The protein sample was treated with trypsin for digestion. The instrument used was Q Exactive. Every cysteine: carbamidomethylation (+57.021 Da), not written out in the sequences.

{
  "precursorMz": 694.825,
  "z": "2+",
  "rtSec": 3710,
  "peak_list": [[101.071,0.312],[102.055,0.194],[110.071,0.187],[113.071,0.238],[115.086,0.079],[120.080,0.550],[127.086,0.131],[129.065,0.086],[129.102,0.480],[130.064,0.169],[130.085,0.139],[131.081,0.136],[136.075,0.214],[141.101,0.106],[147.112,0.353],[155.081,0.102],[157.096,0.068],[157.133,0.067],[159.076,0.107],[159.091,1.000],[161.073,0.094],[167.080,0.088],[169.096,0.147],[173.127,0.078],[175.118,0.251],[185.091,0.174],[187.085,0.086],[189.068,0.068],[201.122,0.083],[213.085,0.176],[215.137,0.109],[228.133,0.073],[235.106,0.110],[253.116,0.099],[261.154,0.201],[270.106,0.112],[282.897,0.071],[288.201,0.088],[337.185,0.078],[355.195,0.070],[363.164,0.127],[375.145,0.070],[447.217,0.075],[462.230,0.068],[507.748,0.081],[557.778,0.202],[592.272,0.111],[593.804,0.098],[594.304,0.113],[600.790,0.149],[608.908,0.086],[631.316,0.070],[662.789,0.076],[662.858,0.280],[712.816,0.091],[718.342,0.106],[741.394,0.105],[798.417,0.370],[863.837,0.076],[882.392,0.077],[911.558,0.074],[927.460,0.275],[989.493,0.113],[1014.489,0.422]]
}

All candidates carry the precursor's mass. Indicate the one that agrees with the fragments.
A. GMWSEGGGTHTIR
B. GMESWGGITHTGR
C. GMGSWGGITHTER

Which one? A, GMWSEGGGTHTIR.

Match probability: 99%
Matched peaks: imm. E (102.055) | imm. H (110.071) | imm. W (159.091) | a2 (161.073) | y1 (175.118) | b2 (189.068) | y2 (288.201) | b3 (375.145) | y10++ (507.748) | y11-NH3++ (592.272) | y11++ (600.790) | y7 (741.394) | y8 (798.417) | y9 (927.460) | y10 (1014.489)